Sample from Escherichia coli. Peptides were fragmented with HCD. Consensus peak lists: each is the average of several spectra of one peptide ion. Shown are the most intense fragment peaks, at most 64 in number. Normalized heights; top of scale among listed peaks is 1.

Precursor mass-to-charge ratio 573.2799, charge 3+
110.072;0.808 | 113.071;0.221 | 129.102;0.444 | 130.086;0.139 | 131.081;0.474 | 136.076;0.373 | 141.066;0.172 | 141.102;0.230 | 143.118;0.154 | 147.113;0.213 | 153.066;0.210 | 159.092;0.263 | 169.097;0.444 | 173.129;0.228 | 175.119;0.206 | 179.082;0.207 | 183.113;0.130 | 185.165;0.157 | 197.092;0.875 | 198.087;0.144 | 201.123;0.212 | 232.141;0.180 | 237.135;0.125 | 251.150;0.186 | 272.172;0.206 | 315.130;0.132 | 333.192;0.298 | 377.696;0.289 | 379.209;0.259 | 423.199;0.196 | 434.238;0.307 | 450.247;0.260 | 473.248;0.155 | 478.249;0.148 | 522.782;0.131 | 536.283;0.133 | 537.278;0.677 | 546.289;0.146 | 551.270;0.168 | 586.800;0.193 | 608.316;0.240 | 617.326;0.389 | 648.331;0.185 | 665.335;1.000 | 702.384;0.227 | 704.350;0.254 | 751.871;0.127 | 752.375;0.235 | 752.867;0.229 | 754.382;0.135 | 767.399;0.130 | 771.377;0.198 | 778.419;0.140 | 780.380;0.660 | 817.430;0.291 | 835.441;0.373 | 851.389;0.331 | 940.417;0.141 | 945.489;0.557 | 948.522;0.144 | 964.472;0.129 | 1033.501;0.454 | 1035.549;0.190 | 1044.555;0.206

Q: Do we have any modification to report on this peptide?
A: The answer is no.

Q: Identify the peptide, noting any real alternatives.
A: GTGGTGDHSLGLGASAFGR (near certain)

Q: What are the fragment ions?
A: 110.072 Imm-H, 131.081 a2, 141.066 b2-H2O, 173.129 SL-CO internal, 175.119 y1, 183.113 SL-H2O internal, 198.087 b3-H2O, 201.123 SL internal, 232.141 y2, 379.209 y3, 450.247 y4, 537.278 y5, 608.316 y6, 665.335 y7, 751.871 y16++, 771.377 y17-H2O++, 778.419 y8, 780.380 y17++, 817.430 y9-H2O, 835.441 y9, 940.417 b11, 948.522 y10, 1035.549 y11

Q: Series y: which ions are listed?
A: y1, y2, y3, y4, y5, y6, y7, y8, y9, y10, y11, y16 and y17.